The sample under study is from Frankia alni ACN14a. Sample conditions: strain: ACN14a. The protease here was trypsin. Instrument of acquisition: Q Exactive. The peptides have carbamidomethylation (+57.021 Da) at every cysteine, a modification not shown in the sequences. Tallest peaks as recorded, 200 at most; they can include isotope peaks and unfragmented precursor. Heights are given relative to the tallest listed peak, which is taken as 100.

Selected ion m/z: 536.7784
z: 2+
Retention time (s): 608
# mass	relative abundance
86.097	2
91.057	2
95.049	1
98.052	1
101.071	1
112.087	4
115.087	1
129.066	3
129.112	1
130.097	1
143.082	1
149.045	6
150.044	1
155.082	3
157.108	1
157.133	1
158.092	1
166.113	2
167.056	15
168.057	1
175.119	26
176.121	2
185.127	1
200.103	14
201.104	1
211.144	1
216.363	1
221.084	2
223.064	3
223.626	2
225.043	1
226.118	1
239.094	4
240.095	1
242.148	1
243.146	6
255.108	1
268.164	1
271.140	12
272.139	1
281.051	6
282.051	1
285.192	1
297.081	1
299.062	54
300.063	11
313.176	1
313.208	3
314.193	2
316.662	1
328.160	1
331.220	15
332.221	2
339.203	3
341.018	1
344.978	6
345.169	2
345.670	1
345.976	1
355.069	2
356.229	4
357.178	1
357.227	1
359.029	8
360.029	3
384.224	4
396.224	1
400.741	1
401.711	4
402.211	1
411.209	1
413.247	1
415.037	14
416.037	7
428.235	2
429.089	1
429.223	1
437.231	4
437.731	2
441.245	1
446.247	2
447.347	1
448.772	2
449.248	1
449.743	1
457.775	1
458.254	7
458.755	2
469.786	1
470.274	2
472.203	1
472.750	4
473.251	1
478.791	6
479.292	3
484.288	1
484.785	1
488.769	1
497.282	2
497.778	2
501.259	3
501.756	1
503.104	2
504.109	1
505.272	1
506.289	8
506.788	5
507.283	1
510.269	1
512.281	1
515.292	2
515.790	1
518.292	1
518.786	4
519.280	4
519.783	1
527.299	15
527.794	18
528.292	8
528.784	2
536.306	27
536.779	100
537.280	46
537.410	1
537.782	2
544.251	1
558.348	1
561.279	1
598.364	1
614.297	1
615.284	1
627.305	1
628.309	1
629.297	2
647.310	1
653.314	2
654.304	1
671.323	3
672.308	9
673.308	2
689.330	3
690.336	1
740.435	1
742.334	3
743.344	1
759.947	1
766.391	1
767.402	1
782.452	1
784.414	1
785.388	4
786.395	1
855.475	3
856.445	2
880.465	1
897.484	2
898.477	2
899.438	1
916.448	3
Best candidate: AGAALGADDRR
Probability: 99%
Competing matches: none close
Molecular formula: C42H73N17O16
Share of listed intensity explained: 48%
Cleavages seen: 10 of 10
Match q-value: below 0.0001
Source protein: Coenzyme Q-binding protein COQ10 START domain-containing protein (FRAAL6787, Q0RAY0)
Location: 113-123
Observed mass: 1071.542 Da
Assigned peaks: 86.097 [imm. L/I]; 101.071 [a2]; 112.087 [imm. R-17]; 129.066 [b2]; 129.112 [imm. R]; 157.108 [y1-18]; 158.092 [y1-17]; 175.119 [y1]; 176.121 [y1 isotope]; 200.103 [b3]; 201.104 [b3 isotope]; 242.148 [int. ALG]; 243.146 [a4]; 271.140 [b4]; 313.208 [y2-18]; 314.193 [y2-17]; 316.662 [y5(2+)]; 331.220 [y2]; 332.221 [y2 isotope]; 345.169 [y6(2+)]; 345.670 [y6(2+) isotope]; 356.229 [a5]; 357.178 [int. LGAD]; 384.224 [b5]; 401.711 [y7(2+)]; 402.211 [y7(2+) isotope]; 428.235 [y3-18]; 429.223 [y3-17]; 437.231 [y8(2+)]; 437.731 [y8(2+) isotope]; 441.245 [b6]; 446.247 [y3]; 472.750 [y9(2+)]; 473.251 [y9(2+) isotope]; 484.288 [a7]; 501.259 [y10(2+)]; 501.756 [y10(2+) isotope]; 512.281 [b7]; 536.779 [p(2+)]; 537.280 [p(2+) isotope]; 537.782 [p(2+) 2nd isotope]; 544.251 [y4-17]; 561.279 [y4]; 614.297 [y5-18]; 615.284 [y5-17]; 627.305 [b8]; 671.323 [y6-18]; 672.308 [y6-17]; 673.308 [y6-17 isotope]; 689.330 [y6]; 690.336 [y6 isotope]; 742.334 [b9]; 785.388 [y7-17]; 786.395 [y7-17 isotope]